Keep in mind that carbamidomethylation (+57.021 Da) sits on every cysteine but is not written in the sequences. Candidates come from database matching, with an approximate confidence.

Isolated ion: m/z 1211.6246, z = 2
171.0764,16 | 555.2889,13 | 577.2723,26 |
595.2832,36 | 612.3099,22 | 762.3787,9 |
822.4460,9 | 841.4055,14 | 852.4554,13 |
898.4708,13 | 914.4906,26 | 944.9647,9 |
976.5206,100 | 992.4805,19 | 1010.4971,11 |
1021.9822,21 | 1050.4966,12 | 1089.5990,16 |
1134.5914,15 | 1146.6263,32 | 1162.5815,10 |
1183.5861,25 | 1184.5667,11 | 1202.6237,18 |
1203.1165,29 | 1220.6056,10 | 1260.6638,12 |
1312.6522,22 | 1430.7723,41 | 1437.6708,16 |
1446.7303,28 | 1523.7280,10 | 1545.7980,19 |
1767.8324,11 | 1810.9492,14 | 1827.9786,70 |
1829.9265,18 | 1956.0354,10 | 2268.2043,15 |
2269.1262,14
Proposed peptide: GPPGSAGAPGKDGLNGLPGPIGP[+15.9949]P[+15.9949]GPR, probability 20%; alternatively GPPGSAGAPGKDGLNGLPGPIGPP[+15.9949]GP[+15.9949]R, probability 20%
Labelled peaks, assuming the first:
171.0764,16 = int. GP[+15.9949] | 555.2889,13 = y5 | 577.2723,26 = b8-H2O |
595.2832,36 = b8 | 612.3099,22 = y6 | 762.3787,9 = ? |
822.4460,9 = y8 | 841.4055,14 = ? | 852.4554,13 = ? |
898.4708,13 = ? | 914.4906,26 = y19++ | 944.9647,9 = ? |
976.5206,100 = y10 | 992.4805,19 = b12 | 1010.4971,11 = ? |
1021.9822,21 = ? | 1050.4966,12 = ? | 1089.5990,16 = y11 |
1134.5914,15 = y25++ | 1146.6263,32 = y12 | 1162.5815,10 = b14 |
1183.5861,25 = ? | 1184.5667,11 = ? | 1202.6237,18 = precursor-H2O++ |
1203.1165,29 = precursor-NH3++ | 1220.6056,10 = ? | 1260.6638,12 = y13 |
1312.6522,22 = ? | 1430.7723,41 = y15 | 1437.6708,16 = ? |
1446.7303,28 = b17 | 1523.7280,10 = ? | 1545.7980,19 = y16 |
1767.8324,11 = ? | 1810.9492,14 = b21 | 1827.9786,70 = y19 |
1829.9265,18 = ? | 1956.0354,10 = y21 | 2268.2043,15 = ? |
2269.1262,14 = ?

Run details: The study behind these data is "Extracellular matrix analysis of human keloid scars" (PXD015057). Source organism: Homo sapiens. The digest was prepared with trypsin. The spectra were recorded on Q Exactive.